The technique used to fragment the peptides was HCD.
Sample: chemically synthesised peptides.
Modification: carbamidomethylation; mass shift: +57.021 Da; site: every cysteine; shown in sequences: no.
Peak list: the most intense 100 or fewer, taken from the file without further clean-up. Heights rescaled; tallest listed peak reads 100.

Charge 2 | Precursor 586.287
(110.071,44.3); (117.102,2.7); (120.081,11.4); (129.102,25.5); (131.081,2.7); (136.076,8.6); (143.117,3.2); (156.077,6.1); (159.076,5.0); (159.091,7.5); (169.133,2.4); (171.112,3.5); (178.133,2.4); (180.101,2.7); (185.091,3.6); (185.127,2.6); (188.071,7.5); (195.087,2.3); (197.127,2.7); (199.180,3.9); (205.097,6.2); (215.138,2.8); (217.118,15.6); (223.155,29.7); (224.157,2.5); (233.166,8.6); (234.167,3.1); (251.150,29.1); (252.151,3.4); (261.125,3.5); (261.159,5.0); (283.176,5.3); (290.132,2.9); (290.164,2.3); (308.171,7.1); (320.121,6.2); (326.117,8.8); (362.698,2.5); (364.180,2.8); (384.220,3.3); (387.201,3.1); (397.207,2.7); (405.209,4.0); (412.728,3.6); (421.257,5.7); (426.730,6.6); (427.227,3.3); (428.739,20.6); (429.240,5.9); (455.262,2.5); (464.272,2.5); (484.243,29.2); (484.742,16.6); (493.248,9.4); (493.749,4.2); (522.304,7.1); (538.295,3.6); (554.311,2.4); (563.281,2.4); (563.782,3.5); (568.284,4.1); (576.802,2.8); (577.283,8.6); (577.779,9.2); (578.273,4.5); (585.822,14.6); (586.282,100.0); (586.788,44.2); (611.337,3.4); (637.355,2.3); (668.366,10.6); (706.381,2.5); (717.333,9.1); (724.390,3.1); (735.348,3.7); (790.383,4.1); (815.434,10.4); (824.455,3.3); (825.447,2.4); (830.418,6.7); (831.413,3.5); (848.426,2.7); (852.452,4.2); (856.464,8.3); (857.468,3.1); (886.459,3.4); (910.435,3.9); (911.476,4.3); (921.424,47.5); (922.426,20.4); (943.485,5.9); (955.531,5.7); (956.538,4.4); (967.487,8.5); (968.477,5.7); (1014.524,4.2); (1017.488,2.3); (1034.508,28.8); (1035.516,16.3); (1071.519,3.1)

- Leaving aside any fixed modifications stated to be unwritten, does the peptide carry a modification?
  No modification to report.

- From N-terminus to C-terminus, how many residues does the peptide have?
  Length: 9 residues.

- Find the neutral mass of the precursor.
  Result 1170.559 Da; calc: (m/z − 1.00728) × 2.

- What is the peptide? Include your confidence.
  1. HLMRVSQDW (0.99)

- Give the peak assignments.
  110.071 (imm H), 159.091 (imm W), 205.097 (y1), 223.155 (a2), 224.157 (a2 iso1), 251.150 (b2), 252.151 (b2 iso1), 320.121 (y2), 362.698 (b6^2), 364.180 (b3-18), 426.730 (b7^2), 484.243 (b8^2), 484.742 (b8^2 iso1), 538.295 (b4), 577.283 (prec-18^2), 577.779 (prec-17^2), 637.355 (b5), 706.381 (b6-18), 724.390 (b6), 790.383 (y6), 824.455 (a7), 852.452 (b7), 921.424 (y7), 922.426 (y7 iso1), 967.487 (b8), 1017.488 (y8-17), 1034.508 (y8), 1035.516 (y8 iso1)